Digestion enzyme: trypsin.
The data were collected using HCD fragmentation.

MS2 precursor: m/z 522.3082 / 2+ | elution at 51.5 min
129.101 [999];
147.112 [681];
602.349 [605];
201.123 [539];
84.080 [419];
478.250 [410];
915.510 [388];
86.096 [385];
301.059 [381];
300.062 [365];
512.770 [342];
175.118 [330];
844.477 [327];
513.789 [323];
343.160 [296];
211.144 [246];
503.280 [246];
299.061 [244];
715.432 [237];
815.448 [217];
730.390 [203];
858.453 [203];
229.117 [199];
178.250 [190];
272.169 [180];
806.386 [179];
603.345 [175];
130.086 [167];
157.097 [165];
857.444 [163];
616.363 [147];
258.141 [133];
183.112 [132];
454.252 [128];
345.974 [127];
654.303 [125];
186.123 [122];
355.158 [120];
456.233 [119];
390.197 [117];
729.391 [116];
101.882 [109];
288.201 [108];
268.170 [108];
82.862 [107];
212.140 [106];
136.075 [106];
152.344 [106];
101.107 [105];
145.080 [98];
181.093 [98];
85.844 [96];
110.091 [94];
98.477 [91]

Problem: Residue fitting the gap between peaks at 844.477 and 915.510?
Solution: The two peaks differ by 71.033; this matches alanine (A), residue mass 71.037.

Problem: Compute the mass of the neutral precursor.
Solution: The m/z less the proton mass (1.00728), all multiplied by 2, is 1042.602 Da.

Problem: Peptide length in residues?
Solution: Number of residues: 9.

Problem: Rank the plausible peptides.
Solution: KAEVILNEK (confidence 99%)

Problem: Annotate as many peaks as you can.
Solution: Imm-K-NH3 = 84.080 | Imm-L/I = 86.096 | a1 = 101.107 | y1-H2O = 129.101 | y1-NH3 = 130.086 | y1 = 147.112 | b2-NH3 = 183.112 | y2-H2O = 258.141 | y3 = 390.197 | y4 = 503.280 | parent-NH3^2 = 513.789 | y5 = 616.363 | y6 = 715.432 | y7 = 844.477 | y8 = 915.510

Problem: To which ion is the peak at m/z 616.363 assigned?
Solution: The identity of the m/z 616.363 peak is y5: the last 5 residues (ILNEK), charge 1+.

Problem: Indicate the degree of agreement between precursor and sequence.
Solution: That is an error of -0.4 ppm, since the calculated m/z is 522.3084.

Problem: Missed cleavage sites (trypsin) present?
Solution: 1, on the C-terminal side of K1.

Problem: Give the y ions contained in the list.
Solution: y1, y3, y4, y5, y6, y7 and y8.